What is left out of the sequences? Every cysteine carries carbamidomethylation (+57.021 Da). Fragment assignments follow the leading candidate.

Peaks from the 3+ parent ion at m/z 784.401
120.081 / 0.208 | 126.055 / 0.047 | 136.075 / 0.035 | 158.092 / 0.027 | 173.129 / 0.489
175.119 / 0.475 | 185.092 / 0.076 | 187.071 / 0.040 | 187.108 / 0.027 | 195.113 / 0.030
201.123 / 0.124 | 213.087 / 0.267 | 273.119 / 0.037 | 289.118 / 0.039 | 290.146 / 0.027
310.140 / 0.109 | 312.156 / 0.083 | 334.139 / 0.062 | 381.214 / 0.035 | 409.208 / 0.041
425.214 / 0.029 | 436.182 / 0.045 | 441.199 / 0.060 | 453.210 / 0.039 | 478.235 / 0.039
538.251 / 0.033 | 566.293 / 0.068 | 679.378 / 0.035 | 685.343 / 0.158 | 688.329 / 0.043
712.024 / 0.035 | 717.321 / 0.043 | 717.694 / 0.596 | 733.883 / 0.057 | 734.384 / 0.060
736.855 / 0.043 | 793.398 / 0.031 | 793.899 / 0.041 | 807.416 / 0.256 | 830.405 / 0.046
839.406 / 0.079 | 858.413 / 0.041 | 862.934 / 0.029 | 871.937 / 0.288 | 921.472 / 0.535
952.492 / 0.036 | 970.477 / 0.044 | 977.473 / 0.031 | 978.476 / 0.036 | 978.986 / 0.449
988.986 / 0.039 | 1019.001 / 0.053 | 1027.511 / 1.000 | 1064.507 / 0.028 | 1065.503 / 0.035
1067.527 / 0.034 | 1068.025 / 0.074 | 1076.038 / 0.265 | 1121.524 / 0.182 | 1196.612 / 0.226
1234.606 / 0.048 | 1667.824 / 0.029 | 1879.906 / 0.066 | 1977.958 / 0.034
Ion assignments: {"y1": 175.119, "y2": 290.146, "y3": 453.210, "y4": 566.293, "y5": 679.378, "y6": 839.406, "y7": 952.492, "y9": 1196.612, "y11^2+": 733.883, "y12^2+": 807.416, "y13^2+": 871.937, "y14^2+": 921.472, "y15^2+": 978.986, "y16^2+": 1027.511, "y16^3+": 685.343, "y17^2+": 1076.038, "y17^3+": 717.694, "b2": 201.123, "y1-17": 158.092, "y2-17": 273.119, "y3-17": 436.182, "y13-18^2+": 862.934, "y15-17^2+": 970.477, "y16-17^2+": 1019.001, "y17-17^2+": 1067.527, "a2": 173.129, "int PD-28": 185.092, "int PP": 195.113, "int PD": 213.087, "int PPD": 310.140, "int PDV": 312.156, "int PPDV": 409.208, "int PDVE": 441.199, "int PPDVE": 538.251, "imm. F": 120.081, "imm. Y": 136.075, "y11^2+ iso1": 734.384, "y17-17^2+ iso1": 1068.025}
Interpretation: SLPPDVEFNRPFLCILYDR (confident, 99%)
Molecular formula: C108H163N27O30S | Calculated monoisotopic mass: 2350.1780 Da | Matched intensity: 85% | Backbone bonds with an ion: 15 of 18 | From protein: Alpha-1-antiproteinase (SERPINA1, P34955) | Measured neutral mass: 2350.181 Da | Stretches of unproven order: S1-L2, N9-R10, P11-F12

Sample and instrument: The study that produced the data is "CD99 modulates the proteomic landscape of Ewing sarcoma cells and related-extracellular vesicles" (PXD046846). The sample under study is from Homo sapiens. Experimental condition: strain: TC-71; material: extracellular vesicles from cell culture medium; health: Ewing sarcoma; medium: IMDM with 10% vesicle-depleted fetal bovine serum; time: 24 h conditioning; extract: RIPA lysate, tryptic digest. Proteins were digested with trypsin. Source instrument: Q Exactive.